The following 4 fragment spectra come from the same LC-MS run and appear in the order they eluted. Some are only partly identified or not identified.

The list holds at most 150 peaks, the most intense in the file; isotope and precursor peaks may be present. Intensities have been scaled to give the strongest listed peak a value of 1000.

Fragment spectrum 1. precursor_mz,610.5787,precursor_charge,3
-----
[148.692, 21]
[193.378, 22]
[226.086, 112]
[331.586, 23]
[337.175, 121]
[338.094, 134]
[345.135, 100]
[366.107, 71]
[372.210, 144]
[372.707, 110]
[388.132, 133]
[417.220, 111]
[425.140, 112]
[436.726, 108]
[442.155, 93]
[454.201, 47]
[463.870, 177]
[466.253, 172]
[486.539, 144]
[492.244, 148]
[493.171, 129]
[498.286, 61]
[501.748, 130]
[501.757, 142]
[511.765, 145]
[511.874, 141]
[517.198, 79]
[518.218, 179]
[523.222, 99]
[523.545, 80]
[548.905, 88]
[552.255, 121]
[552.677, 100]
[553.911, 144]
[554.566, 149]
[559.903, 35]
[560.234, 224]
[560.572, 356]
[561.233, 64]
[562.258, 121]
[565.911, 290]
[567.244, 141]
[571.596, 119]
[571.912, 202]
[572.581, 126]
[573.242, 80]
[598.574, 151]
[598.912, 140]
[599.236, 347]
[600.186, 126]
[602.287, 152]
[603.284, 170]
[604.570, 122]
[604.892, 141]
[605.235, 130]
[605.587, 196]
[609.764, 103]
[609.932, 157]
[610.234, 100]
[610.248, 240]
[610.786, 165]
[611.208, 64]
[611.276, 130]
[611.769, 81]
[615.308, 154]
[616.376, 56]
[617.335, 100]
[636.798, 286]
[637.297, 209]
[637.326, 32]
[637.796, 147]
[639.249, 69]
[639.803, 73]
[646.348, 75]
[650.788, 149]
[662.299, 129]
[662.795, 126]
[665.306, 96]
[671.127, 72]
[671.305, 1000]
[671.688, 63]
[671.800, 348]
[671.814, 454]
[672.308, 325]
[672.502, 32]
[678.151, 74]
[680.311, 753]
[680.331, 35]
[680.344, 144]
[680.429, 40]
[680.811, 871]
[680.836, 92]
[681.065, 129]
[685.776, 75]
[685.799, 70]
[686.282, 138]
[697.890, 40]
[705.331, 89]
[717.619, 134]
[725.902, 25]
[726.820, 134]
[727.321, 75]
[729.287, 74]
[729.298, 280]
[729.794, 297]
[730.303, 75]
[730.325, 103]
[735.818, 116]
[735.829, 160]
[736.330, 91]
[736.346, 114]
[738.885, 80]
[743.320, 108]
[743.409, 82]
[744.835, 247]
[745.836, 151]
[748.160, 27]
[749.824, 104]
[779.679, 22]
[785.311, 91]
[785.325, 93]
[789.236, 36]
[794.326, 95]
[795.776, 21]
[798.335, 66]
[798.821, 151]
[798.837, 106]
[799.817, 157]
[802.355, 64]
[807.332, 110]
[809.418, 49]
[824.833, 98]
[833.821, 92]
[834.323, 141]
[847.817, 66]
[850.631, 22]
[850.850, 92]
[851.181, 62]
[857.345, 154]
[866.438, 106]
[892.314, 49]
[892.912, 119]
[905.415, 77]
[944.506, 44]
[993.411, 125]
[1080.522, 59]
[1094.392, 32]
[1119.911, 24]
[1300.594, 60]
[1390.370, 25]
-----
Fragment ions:
b2-H2O 226.086
a3 345.135
y6++ 372.210
y7++ 436.726
b4-H2O 442.155
y8-H2O++ 492.244
y4-NH3 498.286
y10++ 602.287
precursor-H2O+++ 604.570
precursor-NH3+++ 604.892
y11-H3PO4++ 636.798
y11-H3PO4++ iso1 637.297
y11-H3PO4++ iso2 637.796
y12-H3PO4++ 680.311
y11++ 685.776
y12++ 729.298
y12++ iso1 729.794
y6 743.409
y13-H3PO4++ 744.835
y13-NH3++ 785.311
y14++ 850.850
Top candidate: ENESS[+79.9663]DSEEEVSRPR
Certainty: 0.80
Lower-ranked matches: ENESSDS[+79.9663]EEEVSRPR (0.10)
The site of the modification is ambiguous.
Observed mass: 1828.714 Da

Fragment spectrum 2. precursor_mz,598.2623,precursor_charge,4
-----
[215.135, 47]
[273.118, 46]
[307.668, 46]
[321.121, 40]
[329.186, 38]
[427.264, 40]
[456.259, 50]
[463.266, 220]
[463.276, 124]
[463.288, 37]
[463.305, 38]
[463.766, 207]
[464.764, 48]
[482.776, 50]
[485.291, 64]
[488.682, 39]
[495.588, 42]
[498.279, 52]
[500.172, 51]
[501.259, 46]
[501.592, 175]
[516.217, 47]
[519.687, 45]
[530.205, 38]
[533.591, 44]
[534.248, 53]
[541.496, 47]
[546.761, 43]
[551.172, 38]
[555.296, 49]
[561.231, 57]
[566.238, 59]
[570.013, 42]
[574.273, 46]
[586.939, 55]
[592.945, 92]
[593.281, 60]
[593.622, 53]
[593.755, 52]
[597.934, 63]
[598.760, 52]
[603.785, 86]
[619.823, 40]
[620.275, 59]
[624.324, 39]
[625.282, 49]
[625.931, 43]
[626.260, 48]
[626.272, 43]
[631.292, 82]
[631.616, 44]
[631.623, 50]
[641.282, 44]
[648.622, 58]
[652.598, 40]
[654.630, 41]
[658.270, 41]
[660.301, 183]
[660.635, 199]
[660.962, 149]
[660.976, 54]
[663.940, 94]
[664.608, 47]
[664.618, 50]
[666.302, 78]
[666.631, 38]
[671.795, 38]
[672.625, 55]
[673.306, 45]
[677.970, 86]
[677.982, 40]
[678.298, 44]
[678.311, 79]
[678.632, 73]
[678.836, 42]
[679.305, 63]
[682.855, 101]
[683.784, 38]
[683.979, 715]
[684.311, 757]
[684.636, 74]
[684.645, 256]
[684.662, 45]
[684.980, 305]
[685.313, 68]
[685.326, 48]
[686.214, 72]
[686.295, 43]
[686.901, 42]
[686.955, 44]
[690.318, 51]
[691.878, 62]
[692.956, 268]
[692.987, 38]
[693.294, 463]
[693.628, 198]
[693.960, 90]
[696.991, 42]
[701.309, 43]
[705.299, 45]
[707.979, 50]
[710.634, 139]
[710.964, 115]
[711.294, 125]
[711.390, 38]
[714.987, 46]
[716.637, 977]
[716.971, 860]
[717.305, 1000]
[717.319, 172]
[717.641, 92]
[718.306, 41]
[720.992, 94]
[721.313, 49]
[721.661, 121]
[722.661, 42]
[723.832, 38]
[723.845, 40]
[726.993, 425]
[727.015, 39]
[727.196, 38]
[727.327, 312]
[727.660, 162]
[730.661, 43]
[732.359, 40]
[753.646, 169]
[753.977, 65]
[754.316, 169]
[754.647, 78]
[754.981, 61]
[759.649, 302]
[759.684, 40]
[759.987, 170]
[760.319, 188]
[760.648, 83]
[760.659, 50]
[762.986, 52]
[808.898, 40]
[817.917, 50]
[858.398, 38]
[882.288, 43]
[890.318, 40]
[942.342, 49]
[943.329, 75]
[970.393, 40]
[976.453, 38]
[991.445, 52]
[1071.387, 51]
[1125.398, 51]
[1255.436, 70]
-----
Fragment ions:
a2 215.135
y5++ 307.668
y8++ 463.266
y4 485.291
y9++ 546.761
precursor-H2O++++ 593.755
y10++ 603.785
y16+++ 663.940
y12-H3PO4++ 682.855
y17+++ 692.956
y17+++ iso1 693.294
y17+++ iso2 693.628
y17+++ iso3 693.960
y18+++ 716.637
y18+++ iso1 716.971
y18+++ iso2 717.305
y18+++ iso3 717.641
y19+++ 759.649
y19+++ iso1 759.987
y19+++ iso2 760.319
y19+++ iso3 760.648
y19+++ iso3 760.659
y14-H3PO4++ 808.898
Top candidate: LEASDC[+57.0215]DHQQNS[+79.9663]PTLERPGR
Certainty: 0.98
Chemical formula: C92H149N32O39PS
Cleavages seen: 9 of 19
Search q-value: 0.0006
Observed mass: 2389.020 Da

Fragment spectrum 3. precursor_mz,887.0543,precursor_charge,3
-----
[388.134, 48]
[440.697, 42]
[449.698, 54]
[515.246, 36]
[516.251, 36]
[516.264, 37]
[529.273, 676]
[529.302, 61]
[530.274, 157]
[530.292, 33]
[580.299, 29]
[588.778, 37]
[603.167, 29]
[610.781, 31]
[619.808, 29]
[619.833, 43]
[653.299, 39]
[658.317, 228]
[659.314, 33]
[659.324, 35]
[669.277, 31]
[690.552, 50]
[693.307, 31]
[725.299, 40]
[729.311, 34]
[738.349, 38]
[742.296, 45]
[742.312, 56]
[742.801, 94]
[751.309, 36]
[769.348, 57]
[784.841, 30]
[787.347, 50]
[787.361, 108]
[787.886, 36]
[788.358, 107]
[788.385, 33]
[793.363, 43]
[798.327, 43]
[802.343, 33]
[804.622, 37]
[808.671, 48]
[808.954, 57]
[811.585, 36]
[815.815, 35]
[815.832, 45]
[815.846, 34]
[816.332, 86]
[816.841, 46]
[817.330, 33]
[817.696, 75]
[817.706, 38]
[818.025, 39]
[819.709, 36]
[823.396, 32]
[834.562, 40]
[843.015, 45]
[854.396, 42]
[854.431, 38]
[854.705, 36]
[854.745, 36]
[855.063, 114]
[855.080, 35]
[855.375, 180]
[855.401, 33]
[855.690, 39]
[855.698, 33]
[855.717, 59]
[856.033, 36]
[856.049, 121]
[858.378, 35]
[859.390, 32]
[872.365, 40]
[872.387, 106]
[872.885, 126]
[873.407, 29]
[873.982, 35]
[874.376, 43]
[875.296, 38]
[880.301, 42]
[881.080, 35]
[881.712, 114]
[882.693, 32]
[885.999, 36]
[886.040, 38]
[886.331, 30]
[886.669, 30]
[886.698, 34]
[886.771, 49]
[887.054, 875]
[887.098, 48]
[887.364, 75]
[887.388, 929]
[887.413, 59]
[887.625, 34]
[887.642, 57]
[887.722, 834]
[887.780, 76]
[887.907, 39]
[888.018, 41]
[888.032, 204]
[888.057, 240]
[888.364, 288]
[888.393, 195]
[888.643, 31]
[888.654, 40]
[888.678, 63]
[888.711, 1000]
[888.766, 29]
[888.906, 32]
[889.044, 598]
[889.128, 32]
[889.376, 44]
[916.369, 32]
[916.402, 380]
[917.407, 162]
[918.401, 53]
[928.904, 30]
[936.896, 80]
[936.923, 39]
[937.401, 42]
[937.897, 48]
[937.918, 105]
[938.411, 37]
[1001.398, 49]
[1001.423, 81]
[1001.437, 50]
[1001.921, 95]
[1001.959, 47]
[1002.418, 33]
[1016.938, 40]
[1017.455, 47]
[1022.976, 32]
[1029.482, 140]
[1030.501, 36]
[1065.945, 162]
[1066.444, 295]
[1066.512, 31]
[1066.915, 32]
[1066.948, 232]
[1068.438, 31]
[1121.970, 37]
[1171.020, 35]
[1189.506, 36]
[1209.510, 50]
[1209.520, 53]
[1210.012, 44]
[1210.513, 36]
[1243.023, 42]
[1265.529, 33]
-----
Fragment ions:
internal EEE 388.134
y7-H2O++ 449.698
y8++ 515.246
y4 529.273
y4 iso1 530.274
y9++ 588.778
y10++ 653.299
y5 658.317
y5 iso1 659.314
y5 iso1 659.324
b12-NH3++ 669.277
b13-H3PO4++ 693.307
b13++ 742.296
y6-H2O 769.348
y6 787.361
y6 iso1 788.358
b14++ 815.832
b14++ iso1 816.332
b14++ iso2 816.841
b15-H3PO4++ 823.396
precursor-H3PO4+++ 854.396
b15++ 872.387
b15++ iso1 872.885
precursor+++ 887.054
precursor+++ iso1 887.388
y7 916.402
y7 iso1 917.407
b16++ 936.896
b16++ iso1 937.401
b16++ iso2 937.897
y16++ 1001.398
b17++ 1001.423
b17++ iso1 1001.921
b17++ iso2 1002.418
b18-H3PO4++ 1016.938
y8 1029.482
b18++ 1065.945
b18++ iso1 1066.444
b18++ iso2 1066.948
b21++ 1243.023
Top candidate: LESTARPSESS[+79.9663]EEFLEEEPEQR
Certainty: 0.35
Lower-ranked matches: LESTARPSES[+79.9663]SEEFLEEEPEQR (0.30); LESTARPS[+79.9663]ESSEEFLEEEPEQR (0.20); LES[+79.9663]TARPSESSEEFLEEEPEQR (0.05)
The site of the modification is ambiguous.
Observed mass: 2658.141 Da

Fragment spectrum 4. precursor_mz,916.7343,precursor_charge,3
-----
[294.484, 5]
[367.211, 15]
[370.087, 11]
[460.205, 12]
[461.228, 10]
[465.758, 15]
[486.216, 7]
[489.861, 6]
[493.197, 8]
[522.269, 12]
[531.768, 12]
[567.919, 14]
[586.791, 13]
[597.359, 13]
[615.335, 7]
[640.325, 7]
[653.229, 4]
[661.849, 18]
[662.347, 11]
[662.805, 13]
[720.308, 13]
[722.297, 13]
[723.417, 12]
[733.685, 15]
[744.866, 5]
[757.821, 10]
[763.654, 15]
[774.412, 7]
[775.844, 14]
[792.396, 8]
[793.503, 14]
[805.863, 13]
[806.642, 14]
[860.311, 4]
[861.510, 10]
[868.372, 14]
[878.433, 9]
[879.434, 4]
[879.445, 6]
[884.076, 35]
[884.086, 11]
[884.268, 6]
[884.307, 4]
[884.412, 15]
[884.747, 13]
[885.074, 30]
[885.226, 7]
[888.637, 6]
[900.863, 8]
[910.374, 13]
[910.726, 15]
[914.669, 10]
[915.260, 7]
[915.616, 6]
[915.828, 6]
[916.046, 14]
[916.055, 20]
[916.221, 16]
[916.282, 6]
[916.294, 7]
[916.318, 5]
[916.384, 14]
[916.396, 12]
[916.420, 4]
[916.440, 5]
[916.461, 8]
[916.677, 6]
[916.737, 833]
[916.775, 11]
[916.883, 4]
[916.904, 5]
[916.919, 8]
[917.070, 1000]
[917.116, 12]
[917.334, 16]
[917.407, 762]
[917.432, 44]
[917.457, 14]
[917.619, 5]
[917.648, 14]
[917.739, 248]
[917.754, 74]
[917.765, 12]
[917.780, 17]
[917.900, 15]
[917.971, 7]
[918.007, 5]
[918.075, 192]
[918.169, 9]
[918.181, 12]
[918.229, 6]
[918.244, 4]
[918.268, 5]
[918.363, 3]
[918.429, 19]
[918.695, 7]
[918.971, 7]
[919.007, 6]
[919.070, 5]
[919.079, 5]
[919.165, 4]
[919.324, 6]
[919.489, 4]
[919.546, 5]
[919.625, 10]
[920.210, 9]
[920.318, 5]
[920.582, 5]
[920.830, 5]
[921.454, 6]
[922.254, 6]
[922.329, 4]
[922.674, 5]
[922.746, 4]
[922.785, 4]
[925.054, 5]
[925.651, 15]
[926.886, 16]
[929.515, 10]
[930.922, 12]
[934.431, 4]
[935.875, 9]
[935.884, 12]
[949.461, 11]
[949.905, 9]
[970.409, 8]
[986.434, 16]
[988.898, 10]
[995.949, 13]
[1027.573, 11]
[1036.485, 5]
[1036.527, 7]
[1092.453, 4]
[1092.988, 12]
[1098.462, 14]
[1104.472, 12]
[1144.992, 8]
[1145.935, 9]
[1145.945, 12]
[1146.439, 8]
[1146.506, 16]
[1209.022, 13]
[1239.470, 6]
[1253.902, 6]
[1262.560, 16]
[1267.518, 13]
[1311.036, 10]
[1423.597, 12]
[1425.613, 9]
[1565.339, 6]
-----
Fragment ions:
b4 460.205
b9++ 522.269
y7 878.433
y7 iso1 879.434
precursor-H3PO4+++ 884.076
precursor-H2O+++ 910.726
b16-H2O++ 926.886
b8 929.515
b16++ 935.884
y8 949.461
b17-H2O++ 970.409
y17-H3PO4++ 995.949
y9 1036.485
y18-H2O++ 1092.453
y18-NH3++ 1092.988
y19++ 1144.992
y12 1423.597
Top candidate: KSEDSLLRNS[+79.9663]DEEESASESELWK
Certainty: 0.70
Lower-ranked matches: KSEDSLLRNSDEEES[+79.9663]ASESELWK (0.10); KSEDS[+79.9663]LLRNSDEEESASESELWK (0.10)
The site of the modification is ambiguous.
Observed mass: 2747.181 Da

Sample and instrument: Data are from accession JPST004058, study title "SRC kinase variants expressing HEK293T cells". The sample originates from Homo sapiens. Sample conditions: strain: HEK293T; material: cell lysate; extract: TiO2 phosphopeptide enrichment; genotype: GFP only (control). For digestion, trypsin was used.